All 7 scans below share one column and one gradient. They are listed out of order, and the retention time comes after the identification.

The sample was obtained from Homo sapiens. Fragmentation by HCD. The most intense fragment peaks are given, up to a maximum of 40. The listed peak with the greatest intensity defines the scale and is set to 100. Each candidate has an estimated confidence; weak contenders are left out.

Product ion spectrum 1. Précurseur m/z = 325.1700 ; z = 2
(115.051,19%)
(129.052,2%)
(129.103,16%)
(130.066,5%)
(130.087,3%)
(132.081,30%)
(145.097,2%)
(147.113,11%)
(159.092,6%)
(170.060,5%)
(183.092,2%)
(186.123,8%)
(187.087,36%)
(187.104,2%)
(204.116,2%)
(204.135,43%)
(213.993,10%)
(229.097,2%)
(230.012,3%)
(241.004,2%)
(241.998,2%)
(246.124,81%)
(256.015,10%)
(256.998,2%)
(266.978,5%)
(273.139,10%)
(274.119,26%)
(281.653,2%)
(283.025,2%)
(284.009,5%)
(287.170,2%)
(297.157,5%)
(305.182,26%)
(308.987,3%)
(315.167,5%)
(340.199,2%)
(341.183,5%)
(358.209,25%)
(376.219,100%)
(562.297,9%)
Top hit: SWATGK, 99%
Marked peaks:
- 147.113: y(1) +K
- 204.135: y(2) +G
- 305.182: y(3) +T
- 376.219: y(4) +A
- 562.297: y(5) +W
- 281.653: y(5)²⁺
- 274.119: b(2) +SW
- 129.103: y(1)-H2O
- 130.087: y(1)-NH3
- 186.123: y(2)-H2O
- 287.170: y(3)-H2O
- 358.209: y(4)-H2O
- 273.139: y(5)-NH3²⁺
- 246.124: a(2)
- 159.092: W immonium
Eluted at 26.2 min

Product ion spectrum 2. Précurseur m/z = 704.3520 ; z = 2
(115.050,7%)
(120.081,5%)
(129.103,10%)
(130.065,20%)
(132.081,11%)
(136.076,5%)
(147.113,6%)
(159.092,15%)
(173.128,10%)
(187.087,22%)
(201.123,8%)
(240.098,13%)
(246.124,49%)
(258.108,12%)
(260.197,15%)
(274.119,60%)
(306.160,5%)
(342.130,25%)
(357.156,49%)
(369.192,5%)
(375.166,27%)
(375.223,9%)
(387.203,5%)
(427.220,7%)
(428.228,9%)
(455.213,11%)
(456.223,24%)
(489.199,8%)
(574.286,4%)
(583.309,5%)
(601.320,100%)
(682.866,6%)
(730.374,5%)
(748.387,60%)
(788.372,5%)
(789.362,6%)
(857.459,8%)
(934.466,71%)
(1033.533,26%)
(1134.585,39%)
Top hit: SWTVWFPEDIK, 99%
Marked peaks:
- 147.113: y(1) +K
- 260.197: y(2) +I
- 375.223: y(3) +D
- 601.320: y(5) +PE
- 748.387: y(6) +F
- 934.466: y(7) +W
- 1033.533: y(8) +V
- 1134.585: y(9) +T
- 274.119: b(2) +SW
- 375.166: b(3) +T
- 129.103: y(1)-H2O
- 583.309: y(5)-H2O
- 730.374: y(6)-H2O
- 357.156: b(3)-H2O
- 456.223: b(4)-H2O
- 246.124: a(2)
- 173.128: int(TV-CO)
- 201.123: int(TV)
- 342.130: int(PED)
- 369.192: int(WTV-H2O)
- 387.203: int(WTV)
- 455.213: int(PEDI)
- 489.199: int(FPED)
- 120.081: F immonium
- 159.092: W immonium
Eluted at 56.3 min

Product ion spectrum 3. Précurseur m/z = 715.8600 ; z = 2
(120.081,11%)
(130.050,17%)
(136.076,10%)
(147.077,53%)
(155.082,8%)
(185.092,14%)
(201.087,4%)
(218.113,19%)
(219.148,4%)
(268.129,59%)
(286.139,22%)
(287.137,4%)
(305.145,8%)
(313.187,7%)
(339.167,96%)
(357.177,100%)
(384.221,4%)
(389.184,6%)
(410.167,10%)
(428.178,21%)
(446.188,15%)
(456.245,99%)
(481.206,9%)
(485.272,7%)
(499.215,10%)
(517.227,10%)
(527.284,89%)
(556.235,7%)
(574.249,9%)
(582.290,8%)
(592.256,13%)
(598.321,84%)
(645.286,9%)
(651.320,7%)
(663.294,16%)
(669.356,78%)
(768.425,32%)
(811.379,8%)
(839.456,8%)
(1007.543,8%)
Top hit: [+42.0106]-AATAVAAAVAGTESAQ, 99%
Marked peaks:
- 147.077: y(1) +Q
- 218.113: y(2) +A
- 305.145: y(3) +S
- 592.256: y(6) +GTE
- 663.294: y(7) +A
- 185.092: b(2) +[+42.0106]-AA
- 286.139: b(3) +T
- 357.177: b(4) +A
- 456.245: b(5) +V
- 527.284: b(6) +A
- 598.321: b(7) +A
- 669.356: b(8) +A
- 768.425: b(9) +V
- 839.456: b(10) +A
- 130.050: y(1)-NH3
- 201.087: y(2)-NH3
- 287.137: y(3)-H2O
- 517.227: y(5)-H2O
- 574.249: y(6)-H2O
- 645.286: y(7)-H2O
- 268.129: b(3)-H2O
- 339.167: b(4)-H2O
- 313.187: int(AVAA)
Eluted at 49.9 min

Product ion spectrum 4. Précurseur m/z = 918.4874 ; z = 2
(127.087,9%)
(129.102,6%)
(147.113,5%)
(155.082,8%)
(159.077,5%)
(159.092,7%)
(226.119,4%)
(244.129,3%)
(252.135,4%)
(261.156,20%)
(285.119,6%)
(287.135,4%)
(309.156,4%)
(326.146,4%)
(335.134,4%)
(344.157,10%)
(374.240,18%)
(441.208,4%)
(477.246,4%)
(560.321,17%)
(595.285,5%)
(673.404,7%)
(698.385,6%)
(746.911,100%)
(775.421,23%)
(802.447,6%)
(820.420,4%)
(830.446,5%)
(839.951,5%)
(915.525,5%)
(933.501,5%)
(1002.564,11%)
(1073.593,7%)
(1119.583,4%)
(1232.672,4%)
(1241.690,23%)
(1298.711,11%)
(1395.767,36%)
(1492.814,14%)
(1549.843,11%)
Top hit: SAQGPPGPAASLELWLNK, 99%
Marked peaks:
- 147.113: y(1) +K
- 261.156: y(2) +N
- 374.240: y(3) +L
- 560.321: y(4) +W
- 673.404: y(5) +L
- 802.447: y(6) +E
- 915.525: y(7) +L
- 1002.564: y(8) +S
- 1073.593: y(9) +A
- 1241.690: y(11) +PA
- 1298.711: y(12) +G
- 1395.767: y(13) +P
- 698.385: y(13)²⁺
- 1492.814: y(14) +P
- 746.911: y(14)²⁺
- 1549.843: y(15) +G
- 775.421: y(15)²⁺
- 159.077: b(2) +SA
- 287.135: b(3) +Q
- 344.157: b(4) +G
- 441.208: b(5) +P
- 595.285: b(7) +PG
- 129.102: y(1)-H2O
- 244.129: y(2)-NH3
- 830.446: y(16)-H2O²⁺
- 326.146: b(4)-H2O
- 127.087: int(GP-CO)
- 155.082: int(GP)
- 226.119: int(GPA)
- 252.135: int(GPP)
- 309.156: int(GPPG)
- 159.092: W immonium
Eluted at 55.6 min

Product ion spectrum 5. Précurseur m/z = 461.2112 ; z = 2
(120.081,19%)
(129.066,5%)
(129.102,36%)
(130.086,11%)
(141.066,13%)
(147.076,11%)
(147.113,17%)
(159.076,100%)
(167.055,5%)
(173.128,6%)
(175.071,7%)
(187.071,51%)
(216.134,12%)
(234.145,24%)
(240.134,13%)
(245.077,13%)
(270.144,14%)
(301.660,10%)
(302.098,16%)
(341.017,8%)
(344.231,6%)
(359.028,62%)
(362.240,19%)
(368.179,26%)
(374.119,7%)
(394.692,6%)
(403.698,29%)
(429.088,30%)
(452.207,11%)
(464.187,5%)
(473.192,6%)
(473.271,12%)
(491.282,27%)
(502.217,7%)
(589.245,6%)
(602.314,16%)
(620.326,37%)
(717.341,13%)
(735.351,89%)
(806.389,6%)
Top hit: DADEEKSK, 99%
Marked peaks:
- 147.113: y(1) +K
- 234.145: y(2) +S
- 362.240: y(3) +K
- 491.282: y(4) +E
- 620.326: y(5) +E
- 735.351: y(6) +D
- 368.179: y(6)²⁺
- 806.389: y(7) +A
- 403.698: y(7)²⁺
- 187.071: b(2) +DA
- 302.098: b(3) +D
- 129.102: y(1)-H2O
- 130.086: y(1)-NH3
- 216.134: y(2)-H2O
- 344.231: y(3)-H2O
- 473.271: y(4)-H2O
- 602.314: y(5)-H2O
- 301.660: y(5)-H2O²⁺
- 717.341: y(6)-H2O
- 394.692: y(7)-H2O²⁺
- 159.076: a(2)
- 452.207: p-H2O²⁺
- 245.077: int(DE)
- 374.119: int(DEE)
- 502.217: int(DEEK)
Eluted at 33.7 min

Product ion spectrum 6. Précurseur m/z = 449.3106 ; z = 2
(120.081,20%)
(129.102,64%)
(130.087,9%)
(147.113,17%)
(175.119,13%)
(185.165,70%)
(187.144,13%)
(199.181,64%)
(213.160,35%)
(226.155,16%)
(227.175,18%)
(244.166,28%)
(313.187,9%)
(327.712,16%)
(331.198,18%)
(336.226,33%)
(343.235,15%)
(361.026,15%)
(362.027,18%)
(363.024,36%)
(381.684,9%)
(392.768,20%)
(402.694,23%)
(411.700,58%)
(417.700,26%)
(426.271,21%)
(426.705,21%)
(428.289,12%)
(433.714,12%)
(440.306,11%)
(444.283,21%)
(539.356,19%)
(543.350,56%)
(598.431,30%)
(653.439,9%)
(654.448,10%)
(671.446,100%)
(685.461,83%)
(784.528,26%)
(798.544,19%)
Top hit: LIKVLSPK, 99%
Marked peaks:
- 147.113: y(1) +K
- 244.166: y(2) +P
- 331.198: y(3) +S
- 444.283: y(4) +L
- 543.350: y(5) +V
- 671.446: y(6) +K
- 336.226: y(6)²⁺
- 784.528: y(7) +I
- 392.768: y(7)²⁺
- 227.175: b(2) +LI
- 129.102: y(1)-H2O
- 130.087: y(1)-NH3
- 226.155: y(2)-H2O
- 313.187: y(3)-H2O
- 426.271: y(4)-H2O
- 653.439: y(6)-H2O
- 327.712: y(6)-NH3²⁺
- 199.181: a(2)
- 440.306: p-H2O²⁺
- 185.165: int(VL-CO)
- 213.160: int(VL)
- 428.289: int(KVLS)
Eluted at 35.6 min

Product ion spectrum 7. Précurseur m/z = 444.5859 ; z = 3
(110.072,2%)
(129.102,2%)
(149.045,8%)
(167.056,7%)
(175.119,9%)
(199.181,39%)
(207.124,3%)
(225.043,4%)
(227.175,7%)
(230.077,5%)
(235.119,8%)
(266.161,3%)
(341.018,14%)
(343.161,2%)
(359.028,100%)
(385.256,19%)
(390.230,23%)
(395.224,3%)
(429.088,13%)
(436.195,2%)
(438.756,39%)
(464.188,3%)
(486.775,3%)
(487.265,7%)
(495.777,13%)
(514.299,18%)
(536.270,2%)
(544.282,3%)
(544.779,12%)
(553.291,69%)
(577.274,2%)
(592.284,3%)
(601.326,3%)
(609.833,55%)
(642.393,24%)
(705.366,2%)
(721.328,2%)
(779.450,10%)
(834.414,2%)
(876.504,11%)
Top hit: LLDNPHKEPIR, 99%
Marked peaks:
- 175.119: y(1) +R
- 385.256: y(3) +PI
- 514.299: y(4) +E
- 642.393: y(5) +K
- 779.450: y(6) +H
- 390.230: y(6)²⁺
- 876.504: y(7) +P
- 438.756: y(7)²⁺
- 495.777: y(8)²⁺ +N
- 609.833: y(10)²⁺ +LD
- 227.175: b(2) +LL
- 486.775: y(8)-H2O²⁺
- 487.265: y(8)-NH3²⁺
- 544.282: y(9)-H2O²⁺
- 544.779: y(9)-NH3²⁺
- 536.270: b(5)-NH3
- 199.181: a(2)
- 207.124: int(PH-CO)
- 230.077: int(DN)
- 235.119: int(PH)
- 266.161: int(HK)
- 343.161: int(LDN)
- 464.188: int(DNPH)
- 110.072: H immonium
Eluted at 28.9 min